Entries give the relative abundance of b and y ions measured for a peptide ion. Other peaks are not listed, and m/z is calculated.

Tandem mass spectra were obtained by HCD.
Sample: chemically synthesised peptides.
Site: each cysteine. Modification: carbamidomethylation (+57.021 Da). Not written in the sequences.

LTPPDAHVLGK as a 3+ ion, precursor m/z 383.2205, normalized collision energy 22
147.113,0.01 <y1>
204.134,0.04 <y2>
215.139,0.17 <b2>
312.695,0.03 <y6^2>
317.218,0.03 <y3>
416.287,0.01 <y4>
418.735,0.16 <y8^2>
467.261,1.00 <y9^2>
517.785,0.02 <y10^2>
624.383,0.01 <y6>
739.410,0.02 <y7>
836.462,0.11 <y8>

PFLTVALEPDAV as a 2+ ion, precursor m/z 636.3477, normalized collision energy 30
118.086,0.27 <y1>
189.123,0.25 <y2>
245.128,0.21 <b2>
401.203,1.00 <y4>
459.260,0.17 <b4>
558.329,0.23 <b5>
629.366,0.38 <b6>
742.450,0.17 <b7>
871.492,0.36 <b8>

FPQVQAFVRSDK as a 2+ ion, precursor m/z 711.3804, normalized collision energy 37
147.113,0.08 <y1>
245.128,0.24 <b2>
349.172,0.07 <y3>
373.187,0.33 <b3>
411.727,0.02 <y7^2>
472.255,0.13 <b4>
505.273,0.14 <y4>
525.291,0.03 <y9^2>
580.814,0.15 <b10^2>
589.320,0.05 <y10^2>
600.314,0.03 <b5>
604.341,0.16 <y5>
637.846,0.33 <y11^2>
671.351,0.03 <b6>
751.410,0.31 <y6>
818.420,0.01 <b7>
822.447,0.81 <y7>
950.505,0.94 <y8>
1049.574,1.00 <y9>
1160.621,0.26 <b10>
1177.632,0.48 <y10>
1274.685,0.07 <y11>
1275.648,0.07 <b11>

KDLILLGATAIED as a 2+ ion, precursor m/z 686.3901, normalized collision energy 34
134.045,0.57 <y1>
244.129,0.39 <b2>
263.087,0.68 <y2>
357.213,0.50 <b3>
376.171,0.29 <y3>
377.247,0.11 <b7^2>
412.766,0.11 <b8^2>
463.289,0.18 <b9^2>
470.297,0.61 <b4>
498.808,0.04 <b10^2>
548.256,0.04 <y5>
583.381,0.68 <b5>
696.465,0.64 <b6>
753.487,0.21 <b7>
824.524,0.39 <b8>
925.572,0.32 <b9>
996.609,1.00 <b10>
1109.693,0.29 <b11>

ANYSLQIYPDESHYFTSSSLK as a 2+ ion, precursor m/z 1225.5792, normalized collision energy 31
147.113,0.03 <y1>
186.087,0.16 <b2>
260.197,0.03 <y2>
347.229,0.03 <y3>
349.151,0.13 <b3>
434.261,0.04 <y4>
436.183,0.13 <b4>
521.293,0.09 <y5>
549.267,0.10 <b5>
622.341,0.09 <y6>
677.325,0.12 <b6>
749.346,0.08 <y13^2>
769.409,0.15 <y7>
790.409,0.12 <b7>
830.878,0.07 <y14^2>
932.472,0.13 <y8>
1007.991,0.02 <y17^2>
1069.531,0.07 <y9>
1156.563,0.10 <y10>
1285.606,0.16 <y11>
1400.633,0.07 <y12>
1497.686,1.00 <y13>
1660.749,0.61 <y14>
1773.833,0.20 <y15>
1901.892,0.05 <y16>

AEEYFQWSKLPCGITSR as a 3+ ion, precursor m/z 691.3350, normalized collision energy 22
201.087,0.35 <b2>
330.130,0.21 <b3>
363.199,0.03 <y3>
395.697,0.77 <y7^2>
452.239,0.07 <y8^2>
476.283,0.01 <y4>
493.193,0.11 <b4>
516.287,0.09 <y9^2>
533.304,0.08 <y5>
559.803,0.26 <y10^2>
585.267,0.10 <b9^2>
640.261,0.10 <b5>
641.809,0.10 <b10^2>
652.843,0.39 <y11^2>
690.335,0.02 <b11^2>
693.335,0.09 <y6>
716.872,0.30 <y12^2>
768.320,0.09 <b6>
770.350,0.02 <b12^2>
790.388,1.00 <y7>
871.938,0.30 <y14^2>
903.472,0.04 <y8>
936.459,0.42 <y15^2>
954.399,0.06 <b7>
1000.980,0.02 <y16^2>
1041.431,0.04 <b8>
1169.526,0.08 <b9>
1282.610,0.13 <b10>

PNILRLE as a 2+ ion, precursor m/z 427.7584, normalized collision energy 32
148.060,0.04 <y1>
212.103,0.33 <b2>
261.145,0.04 <y2>
297.690,0.04 <b5^2>
325.187,0.04 <b3>
417.246,0.17 <y3>
530.330,0.39 <y4>
594.372,0.02 <b5>
643.414,0.47 <y5>
757.457,1.00 <y6>